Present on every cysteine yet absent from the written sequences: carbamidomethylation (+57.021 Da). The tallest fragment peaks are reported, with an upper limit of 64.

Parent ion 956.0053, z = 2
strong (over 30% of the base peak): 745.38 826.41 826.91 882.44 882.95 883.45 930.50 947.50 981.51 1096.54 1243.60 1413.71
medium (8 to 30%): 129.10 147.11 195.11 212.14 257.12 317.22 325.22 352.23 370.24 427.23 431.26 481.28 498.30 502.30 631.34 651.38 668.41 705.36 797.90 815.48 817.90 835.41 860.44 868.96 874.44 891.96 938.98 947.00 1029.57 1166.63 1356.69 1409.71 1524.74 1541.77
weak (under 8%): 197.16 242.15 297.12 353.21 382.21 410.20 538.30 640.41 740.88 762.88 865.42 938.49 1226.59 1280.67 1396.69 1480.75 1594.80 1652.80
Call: KIQQGLFDVHNEANGIK (99%)
Modifications: none | Elemental formula: C84H135N25O26 | Calculated mass: 1910.0010 Da | Precursor error: -2.6 ppm | Bond coverage: 16 of 16 | Protein match: Ras-related protein Rab-2B (RAB2B, Q8WUD1) | Observed mass: 1909.996 Da | Order not shown by the fragments: none
Fragment ions: y1 (147.11), y3 (317.22), y4 (431.26), y5 (502.30), y6 (631.34), y7 (745.38), y8 (882.44), y9 (981.51), y10 (1096.54), y11 (1243.60), y12 (1356.69), y13 (1413.71), y14 (1541.77), y15++ (835.41), y16++ (891.96), b3 (370.24), b4 (498.30), b6 (668.41), b7 (815.48), b8 (930.50), b9 (1029.57), b10 (1166.63), b11 (1280.67), b12 (1409.71), b12++ (705.36), b13 (1480.75), b13++ (740.88), b14 (1594.80), b14++ (797.90), b15++ (826.41), b16++ (882.95), y1-H2O (129.10), y8-NH3 (865.42), y11-NH3 (1226.59), y13-NH3 (1396.69), y14-NH3 (1524.74), y14-NH3++ (762.88), y15-NH3 (1652.80), y15-NH3++ (826.91), y16-NH3++ (883.45), b3-H2O (352.23), b3-NH3 (353.21), b4-NH3 (481.28), b5-NH3 (538.30), b6-NH3 (651.38), b15-NH3++ (817.90), b16-NH3++ (874.44), a6 (640.41), prec-H2O++ (947.00), prec-NH3++ (947.50), internal IQ (242.15), internal QQ (257.12), internal IQQG (427.23)

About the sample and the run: Derived from Homo sapiens. Digested with trypsin. The fragmentation method was HCD.